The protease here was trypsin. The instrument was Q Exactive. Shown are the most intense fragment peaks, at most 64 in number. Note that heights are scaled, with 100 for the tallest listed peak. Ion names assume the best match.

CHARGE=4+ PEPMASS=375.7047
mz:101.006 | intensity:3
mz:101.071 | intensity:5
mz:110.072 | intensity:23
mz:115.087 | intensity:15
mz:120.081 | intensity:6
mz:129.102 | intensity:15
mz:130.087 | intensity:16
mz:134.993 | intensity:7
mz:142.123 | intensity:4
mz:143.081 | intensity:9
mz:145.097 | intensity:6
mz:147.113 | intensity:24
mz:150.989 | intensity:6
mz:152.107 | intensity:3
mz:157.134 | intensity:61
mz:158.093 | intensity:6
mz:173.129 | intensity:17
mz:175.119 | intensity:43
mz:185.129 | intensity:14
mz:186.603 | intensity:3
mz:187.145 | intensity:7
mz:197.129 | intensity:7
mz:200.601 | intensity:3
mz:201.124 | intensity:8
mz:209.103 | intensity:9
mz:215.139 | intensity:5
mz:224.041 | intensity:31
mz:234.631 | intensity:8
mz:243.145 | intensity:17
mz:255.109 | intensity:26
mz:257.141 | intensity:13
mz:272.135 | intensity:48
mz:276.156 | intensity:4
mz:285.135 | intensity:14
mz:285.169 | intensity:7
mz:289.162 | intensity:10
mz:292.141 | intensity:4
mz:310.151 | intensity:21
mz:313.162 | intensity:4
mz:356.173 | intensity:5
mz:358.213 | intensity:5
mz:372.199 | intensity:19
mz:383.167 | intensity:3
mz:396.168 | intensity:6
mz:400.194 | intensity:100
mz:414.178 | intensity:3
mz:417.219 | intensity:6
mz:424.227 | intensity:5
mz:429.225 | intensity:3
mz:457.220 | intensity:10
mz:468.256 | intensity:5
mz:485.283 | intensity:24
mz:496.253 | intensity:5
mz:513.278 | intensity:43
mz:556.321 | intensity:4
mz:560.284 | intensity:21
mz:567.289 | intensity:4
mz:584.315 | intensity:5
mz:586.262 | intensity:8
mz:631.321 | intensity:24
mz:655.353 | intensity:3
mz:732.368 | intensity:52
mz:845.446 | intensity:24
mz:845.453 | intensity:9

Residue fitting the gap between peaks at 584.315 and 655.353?
The gap amounts to 71.038; the matching residue is alanine (A) at residue mass 71.037.

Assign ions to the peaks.
mz,ion
101.07,immonium Q
110.07,immonium H
115.09,AA-CO internal
120.08,immonium F
129.10,y1-H2O
130.09,y1-NH3
143.08,AA internal
147.11,y1
157.13,IA-CO internal
185.13,IA internal
187.15,LT-CO internal
197.13,LT-H2O internal
200.60,b3++
209.10,AH internal
215.14,LT internal
255.11,b2-NH3
257.14,b4++
272.14,b2
276.16,y2
285.14,HF internal
285.17,RQ internal
292.14,TAH-H2O internal
310.15,TAH internal
356.17,AHF internal
372.20,a3
383.17,b3-NH3
396.17,HFE-H2O internal
400.19,b3
414.18,HFE internal
457.22,TAHF internal
485.28,a4
496.25,b4-NH3
513.28,b4
556.32,a5
560.28,y4
567.29,b5-NH3
584.32,b5
631.32,y5
655.35,b6
732.37,y6
845.45,y7

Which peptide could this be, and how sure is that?
1. DRQIAALTAHFEK (prob. 0.99)

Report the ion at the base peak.
m/z 400.194 = b3; the first 3 residues (DRQ), charge 1+.

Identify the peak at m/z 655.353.
m/z 655.353 represents b6, namely the first 6 residues (DRQIAA), charge 1+.

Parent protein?
Putative NAD(P)H nitroreductase YdgI (ydgI, P96707), residues 113 to 125.